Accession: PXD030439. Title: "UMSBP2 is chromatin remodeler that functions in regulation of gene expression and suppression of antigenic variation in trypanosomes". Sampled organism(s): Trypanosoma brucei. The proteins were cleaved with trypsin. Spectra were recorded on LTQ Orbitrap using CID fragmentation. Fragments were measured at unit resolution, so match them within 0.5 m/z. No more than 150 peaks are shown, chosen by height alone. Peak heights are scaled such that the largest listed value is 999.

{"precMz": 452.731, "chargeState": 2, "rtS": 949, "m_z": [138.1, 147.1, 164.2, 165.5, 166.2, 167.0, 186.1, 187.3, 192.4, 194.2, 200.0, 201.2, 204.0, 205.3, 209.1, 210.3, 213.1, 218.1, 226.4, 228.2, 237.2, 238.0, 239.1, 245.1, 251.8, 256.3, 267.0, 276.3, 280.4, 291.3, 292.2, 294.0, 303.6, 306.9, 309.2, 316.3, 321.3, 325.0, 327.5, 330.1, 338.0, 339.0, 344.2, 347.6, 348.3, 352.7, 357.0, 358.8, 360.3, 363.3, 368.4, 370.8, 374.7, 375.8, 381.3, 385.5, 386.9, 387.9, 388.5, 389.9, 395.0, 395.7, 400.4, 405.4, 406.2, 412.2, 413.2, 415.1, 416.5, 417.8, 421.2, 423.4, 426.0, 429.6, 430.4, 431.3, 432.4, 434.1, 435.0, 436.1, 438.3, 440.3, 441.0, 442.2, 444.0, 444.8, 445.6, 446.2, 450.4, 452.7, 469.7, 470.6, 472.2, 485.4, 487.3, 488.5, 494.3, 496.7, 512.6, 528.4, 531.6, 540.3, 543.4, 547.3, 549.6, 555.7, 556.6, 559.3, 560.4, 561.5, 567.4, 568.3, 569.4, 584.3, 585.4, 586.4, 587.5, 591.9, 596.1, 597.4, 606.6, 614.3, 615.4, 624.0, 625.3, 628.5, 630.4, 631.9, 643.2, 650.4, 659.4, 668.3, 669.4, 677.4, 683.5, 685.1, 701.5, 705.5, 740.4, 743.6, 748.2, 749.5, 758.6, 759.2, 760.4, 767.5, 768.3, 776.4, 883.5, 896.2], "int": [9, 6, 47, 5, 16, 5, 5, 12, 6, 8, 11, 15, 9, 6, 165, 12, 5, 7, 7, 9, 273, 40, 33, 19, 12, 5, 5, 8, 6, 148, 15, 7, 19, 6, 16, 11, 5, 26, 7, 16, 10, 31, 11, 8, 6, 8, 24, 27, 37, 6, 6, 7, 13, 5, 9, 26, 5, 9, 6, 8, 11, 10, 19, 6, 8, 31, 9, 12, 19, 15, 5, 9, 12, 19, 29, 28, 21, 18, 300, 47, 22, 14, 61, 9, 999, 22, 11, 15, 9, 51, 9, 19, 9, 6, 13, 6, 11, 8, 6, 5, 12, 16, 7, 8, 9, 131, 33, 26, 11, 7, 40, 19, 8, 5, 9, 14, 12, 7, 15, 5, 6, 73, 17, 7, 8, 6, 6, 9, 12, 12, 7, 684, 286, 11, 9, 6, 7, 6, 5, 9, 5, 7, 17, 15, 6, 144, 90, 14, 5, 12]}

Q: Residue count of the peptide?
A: It contains 8 residues.

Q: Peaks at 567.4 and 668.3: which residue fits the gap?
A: The peaks are 100.9 apart, matching threonine (T) with residue mass 101.0.

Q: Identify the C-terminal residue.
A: That is lysine (K).

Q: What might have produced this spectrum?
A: HVTFESGK 99%

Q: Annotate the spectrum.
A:
ion	m/z
a2	209.1
b2	237.2
y3	291.3
precursor-H2O++	444.0
y5	567.4
y5 iso1	568.3
b5	614.3
b5 iso1	615.4
y6	668.3
y6 iso1	669.4
y7	767.5
y7 iso1	768.3

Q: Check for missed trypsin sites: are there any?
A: Zero.

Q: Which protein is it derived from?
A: Trypanothione reductase (TPR, P39051), residues 267 to 274.